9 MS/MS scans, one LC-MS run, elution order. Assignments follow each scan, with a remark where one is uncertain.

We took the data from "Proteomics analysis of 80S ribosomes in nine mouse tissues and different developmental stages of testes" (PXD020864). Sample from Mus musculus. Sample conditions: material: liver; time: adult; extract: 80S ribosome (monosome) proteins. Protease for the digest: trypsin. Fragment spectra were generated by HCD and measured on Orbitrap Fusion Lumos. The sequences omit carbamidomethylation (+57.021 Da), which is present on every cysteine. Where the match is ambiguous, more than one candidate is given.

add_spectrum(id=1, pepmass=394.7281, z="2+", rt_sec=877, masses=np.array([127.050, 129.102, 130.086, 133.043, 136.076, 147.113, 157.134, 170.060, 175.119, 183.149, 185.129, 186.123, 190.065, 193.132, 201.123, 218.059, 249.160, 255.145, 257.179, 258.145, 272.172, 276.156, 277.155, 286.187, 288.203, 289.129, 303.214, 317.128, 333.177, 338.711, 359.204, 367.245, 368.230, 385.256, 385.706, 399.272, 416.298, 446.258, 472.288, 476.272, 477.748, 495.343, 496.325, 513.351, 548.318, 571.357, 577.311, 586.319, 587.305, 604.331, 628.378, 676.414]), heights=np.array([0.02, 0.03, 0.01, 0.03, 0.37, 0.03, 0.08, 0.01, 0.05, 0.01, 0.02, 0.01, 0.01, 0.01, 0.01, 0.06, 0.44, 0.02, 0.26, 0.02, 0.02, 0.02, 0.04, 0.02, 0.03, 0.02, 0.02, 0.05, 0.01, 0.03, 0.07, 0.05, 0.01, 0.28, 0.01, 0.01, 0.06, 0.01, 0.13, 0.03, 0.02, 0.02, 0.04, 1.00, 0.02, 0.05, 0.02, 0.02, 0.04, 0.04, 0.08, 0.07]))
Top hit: ALQSIEK, 90%
Mass error: -2.9 ppm | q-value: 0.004 | Protein match: Transmembrane protein 205 (Tmem205, Q91XE8) | Neutral mass: 787.442 Da
Fragment ions: 129.10 is y(1)-H2O | 130.09 is y(1)-NH3 | 147.11 is y(1) | 157.13 is a(2) | 185.13 is b(2) | 258.15 is y(2)-H2O | 276.16 is y(2) | 476.27 is y(4) | 586.32 is y(5)-H2O | 587.31 is y(5)-NH3 | 604.33 is y(5)

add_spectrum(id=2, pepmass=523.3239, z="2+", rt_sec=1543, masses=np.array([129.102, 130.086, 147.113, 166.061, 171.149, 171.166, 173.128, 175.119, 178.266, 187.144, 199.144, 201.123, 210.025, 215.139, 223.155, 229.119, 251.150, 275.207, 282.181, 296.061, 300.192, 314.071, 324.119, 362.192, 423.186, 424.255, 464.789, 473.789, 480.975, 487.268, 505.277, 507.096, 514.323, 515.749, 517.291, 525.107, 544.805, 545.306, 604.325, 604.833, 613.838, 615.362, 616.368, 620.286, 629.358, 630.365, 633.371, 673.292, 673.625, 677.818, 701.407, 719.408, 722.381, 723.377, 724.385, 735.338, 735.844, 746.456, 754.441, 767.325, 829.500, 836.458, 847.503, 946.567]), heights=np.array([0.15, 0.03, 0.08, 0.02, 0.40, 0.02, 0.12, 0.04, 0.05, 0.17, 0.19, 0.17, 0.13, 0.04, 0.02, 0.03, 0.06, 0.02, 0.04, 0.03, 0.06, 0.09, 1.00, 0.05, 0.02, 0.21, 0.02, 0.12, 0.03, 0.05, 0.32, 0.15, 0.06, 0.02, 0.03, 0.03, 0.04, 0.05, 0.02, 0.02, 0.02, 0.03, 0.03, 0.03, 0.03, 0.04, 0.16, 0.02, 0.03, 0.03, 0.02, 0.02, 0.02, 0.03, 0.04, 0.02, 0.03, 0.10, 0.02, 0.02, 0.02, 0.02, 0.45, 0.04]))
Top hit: VVTIKPGGFK, 99%
Mass error: +0.1 ppm | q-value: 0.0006 | Protein match: Estradiol 17-beta-dehydrogenase 2 (Hsd17b2, P51658) | Neutral mass: 1044.633 Da
Fragment ions: 129.10 is y(1)-H2O | 130.09 is y(1)-NH3 | 147.11 is y(1) | 171.15 is a(2) | 173.13 is int. VT-CO | 187.14 is int. TI-CO | 199.14 is b(2) | 201.12 is int. VT | 215.14 is int. TI | 282.18 is b(3)-H2O | 300.19 is b(3) | 424.26 is y(8)++ | 464.79 is y(9)-H2O++ | 473.79 is y(9)++ | 505.28 is y(5) | 514.32 is parent-H2O++ | 633.37 is y(6) | 746.46 is y(7) | 829.50 is y(8)-H2O | 847.50 is y(8) | 946.57 is y(9)

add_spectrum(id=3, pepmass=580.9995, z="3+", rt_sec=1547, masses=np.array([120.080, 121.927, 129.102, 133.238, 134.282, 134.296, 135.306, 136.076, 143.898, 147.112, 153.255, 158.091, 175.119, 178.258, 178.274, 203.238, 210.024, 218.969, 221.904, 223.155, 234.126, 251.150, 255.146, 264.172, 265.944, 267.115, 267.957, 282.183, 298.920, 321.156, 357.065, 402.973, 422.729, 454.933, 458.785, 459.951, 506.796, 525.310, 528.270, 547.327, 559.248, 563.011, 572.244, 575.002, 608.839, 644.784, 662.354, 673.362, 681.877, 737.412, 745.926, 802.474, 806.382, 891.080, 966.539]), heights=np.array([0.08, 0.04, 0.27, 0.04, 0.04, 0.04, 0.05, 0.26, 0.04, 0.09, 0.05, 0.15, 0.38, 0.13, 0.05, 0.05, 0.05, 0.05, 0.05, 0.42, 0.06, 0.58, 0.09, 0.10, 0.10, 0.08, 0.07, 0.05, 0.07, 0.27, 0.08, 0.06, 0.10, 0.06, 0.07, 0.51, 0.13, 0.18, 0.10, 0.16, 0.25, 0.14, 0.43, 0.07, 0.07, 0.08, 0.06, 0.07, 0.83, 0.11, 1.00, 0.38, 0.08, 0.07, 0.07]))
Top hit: HLKPGDRVAIEPGVPR, 90%
Mass error: -1.6 ppm | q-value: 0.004 | Protein match: Sorbitol dehydrogenase (Sord, Q64442) | Neutral mass: 1739.977 Da
Fragment ions: 158.09 is y(1)-NH3 | 175.12 is y(1) | 223.16 is a(2) | 251.15 is b(2) | 255.15 is y(2)-NH3 | 525.31 is y(5) | 547.33 is y(10)++ | 608.84 is b(11)++ | 673.36 is y(13)-NH3++ | 681.88 is y(13)++ | 737.41 is y(14)-NH3++ | 745.93 is y(14)++

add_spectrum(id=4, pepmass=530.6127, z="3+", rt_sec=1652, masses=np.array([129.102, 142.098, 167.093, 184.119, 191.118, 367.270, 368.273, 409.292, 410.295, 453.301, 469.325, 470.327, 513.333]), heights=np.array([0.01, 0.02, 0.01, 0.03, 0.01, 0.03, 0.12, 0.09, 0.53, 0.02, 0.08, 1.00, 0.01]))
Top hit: KAISISENEEWKR, 60%
Neutral mass: 1588.816 Da
Fragment ions: 513.33 is b(5)

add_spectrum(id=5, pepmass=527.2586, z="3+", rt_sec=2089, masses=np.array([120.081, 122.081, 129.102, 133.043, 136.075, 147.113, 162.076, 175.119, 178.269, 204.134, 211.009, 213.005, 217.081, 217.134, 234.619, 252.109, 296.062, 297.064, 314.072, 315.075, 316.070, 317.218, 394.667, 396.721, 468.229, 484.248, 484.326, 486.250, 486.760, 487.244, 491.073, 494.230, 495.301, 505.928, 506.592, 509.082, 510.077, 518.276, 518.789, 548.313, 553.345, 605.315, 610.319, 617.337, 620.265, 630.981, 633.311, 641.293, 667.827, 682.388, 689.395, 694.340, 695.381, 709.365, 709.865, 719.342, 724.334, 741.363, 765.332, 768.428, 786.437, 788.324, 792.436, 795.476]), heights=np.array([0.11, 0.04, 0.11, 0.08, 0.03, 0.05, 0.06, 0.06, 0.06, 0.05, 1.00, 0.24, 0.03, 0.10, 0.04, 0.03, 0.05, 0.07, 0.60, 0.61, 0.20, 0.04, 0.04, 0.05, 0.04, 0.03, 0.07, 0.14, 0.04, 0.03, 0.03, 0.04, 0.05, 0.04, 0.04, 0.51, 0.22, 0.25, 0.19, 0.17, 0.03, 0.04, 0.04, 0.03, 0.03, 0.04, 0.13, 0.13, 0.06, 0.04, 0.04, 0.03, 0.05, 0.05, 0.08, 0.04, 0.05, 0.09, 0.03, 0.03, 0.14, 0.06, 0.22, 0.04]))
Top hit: KSDYFM(ox)PFSTGKR, 90%
Mass error: +2.5 ppm | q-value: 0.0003 | Neutral mass: 1578.754 Da
Fragment ions: 120.08 is immonium F | 136.08 is immonium Y | 175.12 is y(1) | 394.67 is b(6)++ | 396.72 is y(7)++ | 548.31 is y(5) | 641.29 is b(5) | 695.38 is y(6) | 724.33 is b(6)-CH4SO | 788.32 is b(6) | 792.44 is y(7)

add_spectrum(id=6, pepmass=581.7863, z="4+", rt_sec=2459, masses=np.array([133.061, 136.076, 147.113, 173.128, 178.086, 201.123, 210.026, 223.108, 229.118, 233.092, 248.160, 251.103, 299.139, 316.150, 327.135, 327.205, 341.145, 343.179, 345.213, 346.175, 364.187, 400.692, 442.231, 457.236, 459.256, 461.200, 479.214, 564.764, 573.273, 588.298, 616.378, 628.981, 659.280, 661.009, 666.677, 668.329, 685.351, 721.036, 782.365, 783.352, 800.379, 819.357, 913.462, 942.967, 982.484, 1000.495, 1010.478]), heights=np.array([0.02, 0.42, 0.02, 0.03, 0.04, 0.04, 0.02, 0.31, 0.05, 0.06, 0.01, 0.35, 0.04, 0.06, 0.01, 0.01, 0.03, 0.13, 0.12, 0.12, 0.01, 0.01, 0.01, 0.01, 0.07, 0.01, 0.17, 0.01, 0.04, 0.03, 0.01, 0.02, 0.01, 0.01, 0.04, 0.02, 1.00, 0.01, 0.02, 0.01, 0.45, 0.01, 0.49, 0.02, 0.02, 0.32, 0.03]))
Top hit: YYLSNQERPQYEHSVVVGR, 60%
Neutral mass: 2323.116 Da
Fragment ions: 136.08 is immonium Y | 299.14 is a(2) | 327.14 is b(2) | 616.38 is y(6) | 628.98 is y(16)+++ | 666.68 is y(17)+++ | 721.04 is y(18)+++ | 942.97 is y(16)++
Likely also present: YSLDPENPTK/2 at m/z 582.28, with 147.11 is y(1) | 248.16 is y(2) | 251.10 is b(2) | 345.21 is y(3) | 364.19 is b(3) | 459.26 is y(4) | 479.21 is b(4) | 588.30 is y(5) | 685.35 is y(6) | 800.38 is y(7) | 819.36 is b(7) | 913.46 is y(8) | 1000.50 is y(9)

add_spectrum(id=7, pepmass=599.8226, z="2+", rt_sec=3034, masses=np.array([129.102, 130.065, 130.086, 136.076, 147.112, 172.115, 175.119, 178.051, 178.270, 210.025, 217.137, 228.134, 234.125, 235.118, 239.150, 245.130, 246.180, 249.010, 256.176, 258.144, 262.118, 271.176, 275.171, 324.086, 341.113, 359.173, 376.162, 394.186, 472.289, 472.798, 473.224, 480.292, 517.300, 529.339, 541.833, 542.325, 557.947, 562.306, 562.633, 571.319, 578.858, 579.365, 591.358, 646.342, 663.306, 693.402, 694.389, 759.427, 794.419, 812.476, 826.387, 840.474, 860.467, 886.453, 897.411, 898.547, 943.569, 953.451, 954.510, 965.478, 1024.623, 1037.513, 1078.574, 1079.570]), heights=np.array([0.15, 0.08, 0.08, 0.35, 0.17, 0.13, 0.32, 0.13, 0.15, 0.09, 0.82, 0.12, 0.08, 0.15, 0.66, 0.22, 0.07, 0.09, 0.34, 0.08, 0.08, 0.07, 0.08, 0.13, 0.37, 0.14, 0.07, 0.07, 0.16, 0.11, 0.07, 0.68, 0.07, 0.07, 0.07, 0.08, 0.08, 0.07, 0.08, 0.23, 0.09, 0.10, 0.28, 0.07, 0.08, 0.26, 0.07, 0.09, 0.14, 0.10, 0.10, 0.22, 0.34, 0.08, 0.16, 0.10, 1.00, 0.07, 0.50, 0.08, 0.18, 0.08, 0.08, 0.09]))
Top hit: MLNFNVPHVK, 99%
Mass error: -1.8 ppm | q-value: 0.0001 | Protein match: Sec1 family domain-containing protein 1 (Scfd1, Q8BRF7) | Neutral mass: 1197.631 Da
Fragment ions: 129.10 is y(1)-H2O | 130.09 is y(1)-NH3 | 147.11 is y(1) | 217.14 is a(2) | 245.13 is b(2) | 246.18 is y(2) | 359.17 is b(3) | 376.16 is int. NFN | 480.29 is y(4) | 579.37 is y(5) | 693.40 is y(6) | 840.47 is y(7) | 953.45 is b(8) | 954.51 is y(8)

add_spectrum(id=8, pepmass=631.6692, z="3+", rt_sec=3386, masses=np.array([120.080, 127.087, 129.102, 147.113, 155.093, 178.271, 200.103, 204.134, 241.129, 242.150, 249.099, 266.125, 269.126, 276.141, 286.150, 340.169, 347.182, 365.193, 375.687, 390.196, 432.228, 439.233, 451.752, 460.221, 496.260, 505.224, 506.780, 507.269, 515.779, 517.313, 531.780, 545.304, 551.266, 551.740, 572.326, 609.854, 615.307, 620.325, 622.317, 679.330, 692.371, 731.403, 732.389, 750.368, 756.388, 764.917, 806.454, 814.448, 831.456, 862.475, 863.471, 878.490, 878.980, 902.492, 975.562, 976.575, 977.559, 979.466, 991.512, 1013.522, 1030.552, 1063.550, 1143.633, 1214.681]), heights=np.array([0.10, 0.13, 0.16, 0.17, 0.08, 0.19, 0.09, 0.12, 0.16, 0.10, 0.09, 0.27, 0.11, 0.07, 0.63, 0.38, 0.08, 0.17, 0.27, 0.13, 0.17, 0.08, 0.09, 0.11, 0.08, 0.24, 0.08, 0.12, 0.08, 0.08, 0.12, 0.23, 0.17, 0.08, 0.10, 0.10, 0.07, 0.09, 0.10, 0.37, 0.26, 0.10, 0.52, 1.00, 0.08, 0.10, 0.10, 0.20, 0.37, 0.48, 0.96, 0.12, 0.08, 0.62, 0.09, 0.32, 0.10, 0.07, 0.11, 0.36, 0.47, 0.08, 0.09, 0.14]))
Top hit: HQVWQAIQAVVKDNEK, 99%
Mass error: -2.5 ppm | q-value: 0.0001 | Protein match: ATP-binding cassette sub-family A member 6 (Abca6, Q8K441) | Neutral mass: 1891.986 Da
Fragment ions: 129.10 is y(1)-H2O | 147.11 is y(1) | 200.10 is int. QA | 242.15 is int. IQ | 249.10 is b(2)-NH3 | 266.13 is b(2) | 276.14 is b(4)++ | 340.17 is b(5)++ | 347.18 is b(3)-H2O | 365.19 is b(3) | 375.69 is b(6)++ | 390.20 is y(3) | 432.23 is b(7)++ | 451.75 is y(8)++ | 496.26 is b(8)++ | 505.22 is y(4) | 506.78 is y(9)-H2O++ | 507.27 is y(9)-NH3++ | 515.78 is y(9)++ | 531.78 is b(9)++ | 551.27 is b(4) | 572.33 is y(10)++ | 615.31 is y(5)-H2O | 679.33 is b(5) | 732.39 is y(6) | 750.37 is b(6) | 756.39 is y(13)-NH3++ | 764.92 is y(13)++ | 814.45 is y(14)++ | 831.46 is y(7) | 902.49 is y(8) | 991.51 is b(8) | 1013.52 is y(9)-NH3 | 1030.55 is y(9) | 1143.63 is y(10) | 1214.68 is y(11)

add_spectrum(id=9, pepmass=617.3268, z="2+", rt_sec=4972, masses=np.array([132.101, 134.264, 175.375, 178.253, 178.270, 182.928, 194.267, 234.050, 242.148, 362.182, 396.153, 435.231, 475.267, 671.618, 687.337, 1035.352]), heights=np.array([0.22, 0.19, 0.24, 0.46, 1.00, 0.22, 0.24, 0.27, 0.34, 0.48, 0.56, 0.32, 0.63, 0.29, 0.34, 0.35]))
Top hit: (pyro)-QHLLPDLSSQL, 90%
Mass error: -0.9 ppm | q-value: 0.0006 | Protein match: Bile acid-CoA:amino acid N-acyltransferase (Baat, Q91X34) | Neutral mass: 1232.639 Da
Fragment ions: 132.10 is y(1) | 242.15 is y(2)-H2O | 362.18 is b(3) | 435.23 is b(8)-H2O++ | 475.27 is b(4) | 687.34 is b(6)